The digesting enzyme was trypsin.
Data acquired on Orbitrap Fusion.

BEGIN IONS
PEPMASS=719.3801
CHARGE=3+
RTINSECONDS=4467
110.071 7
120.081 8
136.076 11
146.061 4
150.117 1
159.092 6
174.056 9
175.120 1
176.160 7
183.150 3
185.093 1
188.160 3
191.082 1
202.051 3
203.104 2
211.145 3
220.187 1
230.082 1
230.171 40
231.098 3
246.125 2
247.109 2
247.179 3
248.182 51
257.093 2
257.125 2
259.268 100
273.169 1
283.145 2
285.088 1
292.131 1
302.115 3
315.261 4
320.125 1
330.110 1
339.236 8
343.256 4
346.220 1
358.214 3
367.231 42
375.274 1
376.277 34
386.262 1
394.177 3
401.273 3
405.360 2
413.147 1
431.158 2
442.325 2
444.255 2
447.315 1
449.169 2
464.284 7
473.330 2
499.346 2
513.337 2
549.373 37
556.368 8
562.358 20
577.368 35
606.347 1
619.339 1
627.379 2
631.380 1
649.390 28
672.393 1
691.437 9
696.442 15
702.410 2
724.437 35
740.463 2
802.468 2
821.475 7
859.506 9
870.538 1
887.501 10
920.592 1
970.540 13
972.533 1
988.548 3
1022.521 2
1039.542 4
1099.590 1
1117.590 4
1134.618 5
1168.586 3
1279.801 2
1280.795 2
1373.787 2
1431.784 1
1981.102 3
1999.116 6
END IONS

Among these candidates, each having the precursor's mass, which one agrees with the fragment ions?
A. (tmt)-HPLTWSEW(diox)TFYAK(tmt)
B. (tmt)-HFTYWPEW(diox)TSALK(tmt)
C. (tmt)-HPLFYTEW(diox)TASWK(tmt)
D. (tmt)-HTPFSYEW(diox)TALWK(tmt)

C ((tmt)-HPLFYTEW(diox)TASWK(tmt)).

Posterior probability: 90%
Explained peaks: imm H (110.071) | imm F (120.081) | imm Y (136.076) | imm W (159.092) | internal-PL-CO (183.150) | internal-TE-CO (203.104) | internal-PL (211.145) | tag ion (230.171) | internal-TE (231.098) | y2-NH3 2+ (273.169) | internal-W(diox)T-CO (292.131) | internal-W(diox)T-H2O (302.115) | internal-W(diox)T (320.125) | a1 (339.236) | internal-PLF (358.214) | b1 (367.231) | y1 (376.277) | internal-TEW(diox)-H2O (431.158) | b5 2+ (444.255) | internal-TEW(diox) (449.169) | b2 (464.284) | a3 (549.373) | y2 (562.358) | b3 (577.368) | y3-H2O (631.380) | y3 (649.390) | a4 (696.442) | y4-H2O (702.410) | b4 (724.437) | y5 (821.475) | a5 (859.506) | b5 (887.501) | b6-H2O (970.540) | b6 (988.548) | y6-NH3 (1022.521) | y6 (1039.542) | b7-H2O (1099.590) | b7 (1117.590) | y7 (1168.586)